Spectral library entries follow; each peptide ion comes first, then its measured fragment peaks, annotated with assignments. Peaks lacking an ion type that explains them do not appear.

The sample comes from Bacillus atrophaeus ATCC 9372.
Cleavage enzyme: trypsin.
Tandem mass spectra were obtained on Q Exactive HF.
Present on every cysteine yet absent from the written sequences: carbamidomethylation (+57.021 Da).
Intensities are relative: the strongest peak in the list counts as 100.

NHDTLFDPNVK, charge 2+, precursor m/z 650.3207
110.072 : 12 (imm H)
129.102 : 18 (y1-H2O)
130.086 : 12 (y1-NH3)
147.113 : 21 (y1)
212.102 : 14 (internal PN)
224.114 : 5 (a2)
235.082 : 26 (b2-NH3)
246.181 : 12 (y2)
252.108 : 45 (b2)
253.090 : 5 (internal HD)
311.171 : 13 (internal PNV)
349.125 : 5 (b3-H2O)
350.108 : 8 (b3-NH3)
360.223 : 4 (y3)
367.134 : 15 (b3)
440.246 : 7 (y4-NH3)
450.173 : 3 (b4-H2O)
451.155 : 6 (b4-NH3)
457.276 : 100 (y4)
468.182 : 9 (b4)
553.276 : 4 (a5)
563.261 : 7 (b5-H2O)
572.303 : 5 (y5)
581.270 : 7 (b5)
593.298 : 5 (y10 2+)
711.300 : 4 (b6-NH3)
719.365 : 10 (y6)
728.328 : 5 (b6)
825.353 : 4 (b7-H2O)
826.341 : 12 (b7-NH3)
832.462 : 5 (y7)
843.365 : 23 (b7)
933.505 : 12 (y8)
1037.419 : 3 (b9-NH3)
1048.533 : 23 (y9)
1054.451 : 7 (b9)
Confidence in the match: almost certain, 99%

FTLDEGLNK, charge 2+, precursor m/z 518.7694
74.061 : 3 (imm T)
84.045 : 2 (imm E-H2O)
84.081 : 8 (imm K-NH3)
86.097 : 43 (imm L/I)
87.056 : 2 (imm N)
102.055 : 3 (imm E)
120.081 : 100 (imm F)
129.102 : 17 (y1-H2O)
130.086 : 3 (y1-NH3)
143.117 : 5 (internal GL-CO)
147.112 : 7 (y1)
171.112 : 2 (internal GL)
187.144 : 8 (internal TL-CO)
197.128 : 3 (internal TL-H2O)
201.123 : 4 (internal LD-CO)
215.138 : 3 (internal TL)
221.128 : 52 (a2)
229.118 : 6 (internal LD)
231.112 : 15 (b2-H2O)
243.145 : 2 (y2-H2O)
244.129 : 4 (y2-NH3)
245.076 : 2 (internal DE)
249.123 : 23 (b2)
261.155 : 19 (y2)
302.097 : 7 (internal DEG)
330.164 : 2 (internal TLD)
344.196 : 3 (b3-H2O)
357.211 : 1 (y3-NH3)
374.238 : 3 (y3)
431.260 : 12 (y4)
509.764 : 2 (prec-H2O 2+)
542.293 : 5 (y5-H2O)
560.303 : 18 (y5)
675.329 : 30 (y6)
770.400 : 1 (y7-H2O)
771.388 : 2 (y7-NH3)
788.413 : 43 (y7)
871.455 : 2 (y8-H2O)
889.461 : 15 (y8)
Confidence in the match: almost certain, 99%